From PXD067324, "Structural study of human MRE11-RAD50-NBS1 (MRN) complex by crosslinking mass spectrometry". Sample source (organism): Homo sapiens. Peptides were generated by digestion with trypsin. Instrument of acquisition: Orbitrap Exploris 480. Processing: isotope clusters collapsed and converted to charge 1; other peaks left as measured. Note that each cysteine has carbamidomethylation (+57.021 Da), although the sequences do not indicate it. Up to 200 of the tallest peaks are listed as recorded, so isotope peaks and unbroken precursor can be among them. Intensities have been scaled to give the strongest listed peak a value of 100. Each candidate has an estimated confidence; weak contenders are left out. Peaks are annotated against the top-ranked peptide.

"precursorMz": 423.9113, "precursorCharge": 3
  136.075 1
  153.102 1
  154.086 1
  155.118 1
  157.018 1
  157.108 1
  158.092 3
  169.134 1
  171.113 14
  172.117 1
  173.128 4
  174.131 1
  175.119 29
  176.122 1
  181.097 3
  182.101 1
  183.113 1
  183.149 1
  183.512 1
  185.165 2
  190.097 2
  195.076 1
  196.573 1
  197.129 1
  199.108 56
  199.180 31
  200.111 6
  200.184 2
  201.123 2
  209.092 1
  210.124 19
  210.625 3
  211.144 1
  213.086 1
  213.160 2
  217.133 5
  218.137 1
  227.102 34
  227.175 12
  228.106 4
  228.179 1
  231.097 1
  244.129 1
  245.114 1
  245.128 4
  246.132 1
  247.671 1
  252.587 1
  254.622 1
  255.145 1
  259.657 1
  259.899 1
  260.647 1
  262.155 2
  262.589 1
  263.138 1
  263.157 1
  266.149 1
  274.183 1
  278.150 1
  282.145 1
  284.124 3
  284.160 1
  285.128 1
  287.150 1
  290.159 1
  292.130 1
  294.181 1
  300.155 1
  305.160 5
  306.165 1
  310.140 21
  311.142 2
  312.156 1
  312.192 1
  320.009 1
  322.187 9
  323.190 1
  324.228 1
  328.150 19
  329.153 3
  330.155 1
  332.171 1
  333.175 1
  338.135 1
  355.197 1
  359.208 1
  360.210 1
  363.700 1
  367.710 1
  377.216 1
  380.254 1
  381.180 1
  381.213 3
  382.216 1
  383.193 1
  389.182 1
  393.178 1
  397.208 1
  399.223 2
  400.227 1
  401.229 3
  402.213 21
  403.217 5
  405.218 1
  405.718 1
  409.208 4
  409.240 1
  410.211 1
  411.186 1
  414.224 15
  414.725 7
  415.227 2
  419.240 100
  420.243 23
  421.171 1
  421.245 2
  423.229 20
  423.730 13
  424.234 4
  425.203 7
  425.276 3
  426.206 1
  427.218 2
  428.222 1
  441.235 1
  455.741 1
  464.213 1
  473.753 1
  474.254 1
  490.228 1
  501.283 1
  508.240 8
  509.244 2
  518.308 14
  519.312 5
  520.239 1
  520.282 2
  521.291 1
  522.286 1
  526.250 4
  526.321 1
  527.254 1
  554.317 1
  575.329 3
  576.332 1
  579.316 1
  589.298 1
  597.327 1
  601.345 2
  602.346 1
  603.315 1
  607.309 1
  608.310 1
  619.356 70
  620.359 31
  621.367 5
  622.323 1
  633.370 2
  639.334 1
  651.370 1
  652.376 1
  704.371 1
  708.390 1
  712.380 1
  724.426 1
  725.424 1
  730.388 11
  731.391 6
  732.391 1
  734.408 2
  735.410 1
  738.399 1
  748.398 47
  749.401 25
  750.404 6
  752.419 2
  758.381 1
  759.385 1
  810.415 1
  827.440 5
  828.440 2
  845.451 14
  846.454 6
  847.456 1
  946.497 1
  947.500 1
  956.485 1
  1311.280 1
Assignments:
419.240	y3
619.356	y5
199.108	internal PT
748.398	y6
227.102	internal PE
199.180	a2
620.359	y5+i
175.119	y1
749.401	y6+i
420.243	y3+i
402.213	y3-17
310.140	internal TPE-18
328.150	internal TPE
210.124	y3^2
414.224	y7-18^2
171.113	internal PT-28
845.451	y7
518.308	y4
227.175	b2
730.388	y6-18
322.187	y2
425.203	internal PTPE
414.725	y7-18^2+i
846.454	y7+i
200.111	internal PT+i
731.391	y6-18+i
750.404	y6+2i
305.160	y2-17
827.440	y7-18
621.367	y5+2i
403.217	y3-17+i
519.312	y4+i
217.133	internal PF-28
245.128	internal PF
228.106	internal PE+i
526.250	internal PTPET
173.128	internal TV-28
181.097	internal PT-18
401.229	y3-18
210.625	y3^2+i
158.092	y1-17
329.153	internal TPE+i
734.408	b7-18
200.184	a2+i
427.218	internal PETV
311.142	internal TPE-18+i
201.123	internal TV
828.440	y7-18+i
415.227	y7-18^2+2i
752.419	b7
601.345	y5-18
421.245	y3+2i
176.122	y1+i
323.190	y2+i
213.086	internal ET-18
946.497	y8
651.370	b6
426.206	internal PTPE+i
473.753	y8^2
735.410	b7-18+i
157.108	y1-18
847.456	y7+2i
732.391	y6-18+2i
527.254	internal PTPET+i
324.228	b3
209.092	internal PE-18
183.149	internal LP-28
211.144	internal LP
501.283	y4-17
312.192	internal LPT
231.097	internal ET
294.181	internal LPT-18
228.179	b2+i
602.346	y5-18+i
947.500	y8+i
724.426	a7
474.254	y8^2+i
306.165	y2-17+i
172.117	internal PT-28+i
197.129	internal VP
259.657	y4^2
246.132	internal PF+i
182.101	internal PT-18+i
428.222	internal PETV+i
183.113	internal TV-18
218.137	internal PF-28+i
174.131	internal TV-28+i
652.376	b6+i
725.424	a7+i
330.155	internal TPE+2i
169.134	internal VP-28
Call: ILPTPETVPFR 99%
Molecular formula: C60H96N14O16
Calculated monoisotopic mass: 1268.7129 Da
Cleavages seen: 9 of 10
Protein: Serine-protein kinase ATM (ATM, Q13315)
Protein's organism: Homo sapiens
Observed mass: 1268.712 Da